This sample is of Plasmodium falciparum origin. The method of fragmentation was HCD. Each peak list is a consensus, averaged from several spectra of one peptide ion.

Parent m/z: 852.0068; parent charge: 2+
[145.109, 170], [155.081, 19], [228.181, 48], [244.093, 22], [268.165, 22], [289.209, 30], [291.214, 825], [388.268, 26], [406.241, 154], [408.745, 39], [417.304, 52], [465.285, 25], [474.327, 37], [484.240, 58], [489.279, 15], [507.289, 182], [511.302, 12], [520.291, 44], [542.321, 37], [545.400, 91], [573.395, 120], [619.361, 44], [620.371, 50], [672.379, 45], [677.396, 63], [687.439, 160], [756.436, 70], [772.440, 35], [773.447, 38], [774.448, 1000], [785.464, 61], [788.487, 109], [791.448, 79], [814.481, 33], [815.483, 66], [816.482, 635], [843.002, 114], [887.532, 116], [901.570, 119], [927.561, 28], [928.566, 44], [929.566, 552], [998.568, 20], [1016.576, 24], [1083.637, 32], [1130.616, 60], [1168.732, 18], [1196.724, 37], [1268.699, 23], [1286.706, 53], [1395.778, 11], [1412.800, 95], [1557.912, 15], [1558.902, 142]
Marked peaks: y6 at 774.448, y1 at 291.214, b5 at 816.482, b6 at 929.566, y3 at 507.289, tag ion at 145.109, b4 at 687.439, y2 at 406.241, b3 at 573.395, a6 at 901.570, y7 at 887.532, prec-H2O²⁺ at 843.002, a5 at 788.487, b11 at 1412.800, a3 at 545.400, y6-H2O at 756.436, y5 at 677.396, y9 at 1130.616, internal PGLTD at 484.240, y11 at 1286.706, b1 at 417.304, y4 at 620.371, b8²⁺ at 542.321, b9 at 1196.724, b2 at 474.327, b8 at 1083.637, b6²⁺ at 465.285, y8 at 1016.576, y11-H2O at 1268.699, internal IPG at 268.165, internal NE at 244.093, y8-H2O at 998.568, internal PG at 155.081, a9 at 1168.732, y3-H2O at 489.279, b11-NH3 at 1395.778
Likeliest peptide: (itraq4)-K(itraq4)GVNEIPGLTDK(itraq4), very high, 99%
PTMs: an iTRAQ 4-plex tag on the N-terminus, an iTRAQ 4-plex tag on K1 and an iTRAQ 4-plex tag on K12
Calculated monoisotopic mass: 1701.9991 Da
Explained intensity: 86%
Cleavages seen: 11 of 11